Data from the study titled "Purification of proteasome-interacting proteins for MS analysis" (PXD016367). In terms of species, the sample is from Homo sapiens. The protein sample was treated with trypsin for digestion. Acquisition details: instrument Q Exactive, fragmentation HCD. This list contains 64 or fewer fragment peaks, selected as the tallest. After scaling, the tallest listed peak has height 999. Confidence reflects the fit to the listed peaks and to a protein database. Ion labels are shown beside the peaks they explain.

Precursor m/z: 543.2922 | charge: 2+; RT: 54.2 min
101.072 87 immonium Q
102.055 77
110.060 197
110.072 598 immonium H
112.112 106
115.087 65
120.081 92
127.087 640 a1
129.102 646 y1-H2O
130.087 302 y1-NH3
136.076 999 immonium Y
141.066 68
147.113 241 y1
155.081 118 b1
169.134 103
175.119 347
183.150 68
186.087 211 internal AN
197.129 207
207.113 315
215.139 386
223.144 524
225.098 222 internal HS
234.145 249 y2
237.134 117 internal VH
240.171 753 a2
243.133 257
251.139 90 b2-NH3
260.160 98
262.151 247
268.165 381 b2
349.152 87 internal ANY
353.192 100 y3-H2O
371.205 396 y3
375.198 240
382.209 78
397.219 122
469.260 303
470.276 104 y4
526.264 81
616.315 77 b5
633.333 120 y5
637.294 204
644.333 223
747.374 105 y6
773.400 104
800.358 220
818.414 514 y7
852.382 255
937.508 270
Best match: [Delta:H(2)C(2)]-QLANYVHSK (90%)
Mods: an acetaldehyde adduct on the N-terminus; Precursor mass error: +3.0 ppm; Explained intensity: 58%; Protein's organism: Homo sapiens; Measured neutral mass: 1084.570 Da